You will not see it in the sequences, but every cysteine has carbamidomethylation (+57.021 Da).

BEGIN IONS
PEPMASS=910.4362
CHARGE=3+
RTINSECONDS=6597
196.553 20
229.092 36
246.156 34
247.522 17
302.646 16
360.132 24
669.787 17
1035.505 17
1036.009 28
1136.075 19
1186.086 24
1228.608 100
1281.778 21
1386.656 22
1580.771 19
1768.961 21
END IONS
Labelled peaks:
ion	m/z
y2 +AR	246.156
y11	1228.608
y15	1580.771
y20^2	1035.505
b2 +NN	229.092
b3 +M	360.132
y20^2 isotope	1036.009
Likeliest peptide: NNMTQAGFTIAGSAHPICPVMLGDAR
How sure: toss-up, 60%
Other contenders: something else (toss-up, 40%)
Measured neutral mass: 2728.287 Da

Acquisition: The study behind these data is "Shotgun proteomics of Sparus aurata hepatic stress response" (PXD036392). The sample derives from Sparus aurata. The peptides come from proteins digested with trypsin. The instrument was Q Exactive.